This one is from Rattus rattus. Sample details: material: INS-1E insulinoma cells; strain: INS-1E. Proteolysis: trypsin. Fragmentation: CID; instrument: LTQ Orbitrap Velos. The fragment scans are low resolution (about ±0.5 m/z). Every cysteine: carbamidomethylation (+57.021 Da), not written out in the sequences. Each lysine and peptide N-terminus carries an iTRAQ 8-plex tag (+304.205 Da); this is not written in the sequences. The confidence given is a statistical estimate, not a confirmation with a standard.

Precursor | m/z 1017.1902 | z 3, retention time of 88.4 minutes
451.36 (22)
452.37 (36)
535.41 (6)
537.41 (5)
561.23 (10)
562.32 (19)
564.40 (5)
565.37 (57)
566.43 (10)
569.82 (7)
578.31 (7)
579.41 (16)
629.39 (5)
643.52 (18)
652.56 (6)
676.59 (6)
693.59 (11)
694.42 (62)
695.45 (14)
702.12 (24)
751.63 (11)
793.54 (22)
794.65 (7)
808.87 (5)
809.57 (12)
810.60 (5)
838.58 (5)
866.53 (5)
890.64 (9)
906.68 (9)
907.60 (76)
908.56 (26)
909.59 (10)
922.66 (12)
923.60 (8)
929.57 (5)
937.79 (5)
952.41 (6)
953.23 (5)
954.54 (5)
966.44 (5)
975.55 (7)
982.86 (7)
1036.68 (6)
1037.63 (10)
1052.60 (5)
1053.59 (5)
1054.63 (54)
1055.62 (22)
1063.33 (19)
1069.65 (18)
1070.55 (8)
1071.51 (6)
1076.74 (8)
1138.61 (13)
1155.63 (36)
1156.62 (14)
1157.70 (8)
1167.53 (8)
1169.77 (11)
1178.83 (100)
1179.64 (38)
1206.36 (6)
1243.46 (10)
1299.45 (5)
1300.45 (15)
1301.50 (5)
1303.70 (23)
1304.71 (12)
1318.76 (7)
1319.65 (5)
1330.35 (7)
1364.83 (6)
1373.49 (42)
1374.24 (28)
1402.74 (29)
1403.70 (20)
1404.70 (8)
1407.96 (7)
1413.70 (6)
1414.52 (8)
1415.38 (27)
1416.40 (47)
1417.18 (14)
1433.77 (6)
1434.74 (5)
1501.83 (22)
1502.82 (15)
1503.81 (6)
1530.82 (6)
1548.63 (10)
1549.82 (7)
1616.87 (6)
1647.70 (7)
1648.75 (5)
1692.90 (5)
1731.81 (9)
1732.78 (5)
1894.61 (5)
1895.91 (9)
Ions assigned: y1+ +K (451.36), y2+ +Q (579.41), y3+ +D (694.42), y4+ +V (793.54), y5+ +N (907.60), y6+ +F (1054.63), y7+ +T (1155.63), y7++ (578.31), y8+ +Y (1318.76), y9+ +D (1433.77), y10+ +D (1548.63), y11+ +V (1647.70), y18++ (1243.46), b1+ +F (452.37), b2+ +L (565.37), b4+ +PM[+15.9949] (809.57), b5+ +L (922.66), b6+ +M[+15.9949] (1069.65), b8+ +SF (1303.70), b9+ +V (1402.74), b9++ (702.12), b10+ +V (1501.83), b10++ (751.63), b11+ +D (1616.87), b11++ (808.87), b12+ +D (1731.81), b12++ (866.53), b17++ (1178.83), b19++ +DQ (1300.45), y2-NH3+ (562.32), y6-H2O+ (1036.68), y6-NH3+ (1037.63), b15-H2O++ (1063.33), b17-H2O++ (1169.77), a2+ (537.41), b7-H2O+ or y7-NH3+ (1138.61), b2+ isotope (566.43), y3+ isotope (695.45), y4+ isotope (794.65), b4+ isotope (810.60), y5+ isotope (908.56), b5+ isotope (923.60), y6+ isotope (1055.62), b6+ isotope (1070.55), b8+ isotope (1304.71), y8+ isotope (1319.65), b9+ isotope (1403.70), y9+ isotope (1434.74), b10+ isotope (1502.82), y10+ isotope (1549.82), y11+ isotope (1648.75), b12+ isotope (1732.78)
Peptide call: FLPM[+15.9949]LM[+15.9949]SFVVDDYTFNVDQK
Match confidence: 99%
Precursor error: +1.6 ppm | Share of listed intensity explained: 67% | Cleavages seen: 17 of 19 | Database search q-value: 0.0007